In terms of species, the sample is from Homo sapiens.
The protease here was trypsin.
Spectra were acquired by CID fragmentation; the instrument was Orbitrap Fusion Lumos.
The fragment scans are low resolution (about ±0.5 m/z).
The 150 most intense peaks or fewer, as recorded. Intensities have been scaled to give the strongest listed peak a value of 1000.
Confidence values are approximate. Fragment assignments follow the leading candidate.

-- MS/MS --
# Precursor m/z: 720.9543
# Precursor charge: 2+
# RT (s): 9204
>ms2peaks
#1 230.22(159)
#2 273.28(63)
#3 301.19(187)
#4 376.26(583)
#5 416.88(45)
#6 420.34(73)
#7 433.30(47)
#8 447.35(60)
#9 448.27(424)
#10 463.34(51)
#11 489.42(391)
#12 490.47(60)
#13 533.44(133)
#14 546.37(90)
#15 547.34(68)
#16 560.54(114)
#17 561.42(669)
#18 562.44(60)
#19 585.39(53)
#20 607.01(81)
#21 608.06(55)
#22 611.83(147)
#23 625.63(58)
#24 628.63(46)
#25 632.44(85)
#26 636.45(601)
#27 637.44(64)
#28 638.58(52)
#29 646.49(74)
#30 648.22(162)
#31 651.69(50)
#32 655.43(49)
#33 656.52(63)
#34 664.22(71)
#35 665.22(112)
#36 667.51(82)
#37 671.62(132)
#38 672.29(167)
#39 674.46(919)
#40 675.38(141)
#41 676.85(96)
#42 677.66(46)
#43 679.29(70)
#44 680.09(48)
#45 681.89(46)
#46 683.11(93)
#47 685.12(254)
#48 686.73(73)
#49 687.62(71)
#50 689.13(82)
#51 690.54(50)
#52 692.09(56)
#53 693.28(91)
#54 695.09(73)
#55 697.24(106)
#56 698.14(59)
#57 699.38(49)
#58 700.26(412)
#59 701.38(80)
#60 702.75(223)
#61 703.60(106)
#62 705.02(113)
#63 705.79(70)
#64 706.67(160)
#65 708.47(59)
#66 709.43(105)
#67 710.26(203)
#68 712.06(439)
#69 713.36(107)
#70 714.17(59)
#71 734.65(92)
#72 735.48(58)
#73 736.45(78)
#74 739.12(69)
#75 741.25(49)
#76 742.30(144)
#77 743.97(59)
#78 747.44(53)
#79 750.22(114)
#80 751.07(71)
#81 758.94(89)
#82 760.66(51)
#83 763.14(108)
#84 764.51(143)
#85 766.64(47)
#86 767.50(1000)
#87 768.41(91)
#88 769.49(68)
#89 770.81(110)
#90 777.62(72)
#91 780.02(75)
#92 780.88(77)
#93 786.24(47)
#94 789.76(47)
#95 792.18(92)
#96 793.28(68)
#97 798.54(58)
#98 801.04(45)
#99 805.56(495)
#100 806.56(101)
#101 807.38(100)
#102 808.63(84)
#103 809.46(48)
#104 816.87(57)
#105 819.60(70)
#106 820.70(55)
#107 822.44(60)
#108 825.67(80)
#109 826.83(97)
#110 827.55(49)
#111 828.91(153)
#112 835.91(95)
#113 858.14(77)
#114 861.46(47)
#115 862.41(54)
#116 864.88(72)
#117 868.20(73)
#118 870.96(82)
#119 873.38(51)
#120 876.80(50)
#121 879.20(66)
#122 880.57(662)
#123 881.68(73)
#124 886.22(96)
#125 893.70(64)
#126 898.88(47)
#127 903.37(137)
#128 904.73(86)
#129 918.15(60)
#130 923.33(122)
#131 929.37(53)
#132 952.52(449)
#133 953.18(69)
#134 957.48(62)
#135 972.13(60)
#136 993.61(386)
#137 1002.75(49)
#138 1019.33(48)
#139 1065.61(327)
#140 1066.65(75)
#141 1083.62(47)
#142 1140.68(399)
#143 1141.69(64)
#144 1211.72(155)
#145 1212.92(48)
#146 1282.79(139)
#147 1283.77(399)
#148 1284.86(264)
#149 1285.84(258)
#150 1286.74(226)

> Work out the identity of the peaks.
376.26 y1 | 489.42 y2 | 636.45 y3 | 767.50 y4 | 880.57 y5 | 993.61 y6 | 1140.68 y7 | 301.19 b1 | 448.27 b2 | 561.42 b3 | 674.46 b4 | 805.56 b5 | 952.52 b6 | 1065.61 b7 | 656.52 b4-H2O | 273.28 a1 | 420.34 a2 | 533.44 a3 | 646.49 a4 | 712.06 precursor-H2O++ | 490.47 y2 isotope | 562.44 b3 isotope | 637.44 y3 isotope | 675.38 b4 isotope | 768.41 y4 isotope | 806.56 b5 isotope | 881.68 y5 isotope | 1066.65 b7 isotope | 1141.69 y7 isotope

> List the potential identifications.
(+229.16)-AFLLMFIK(+229.16) (confident, 99%)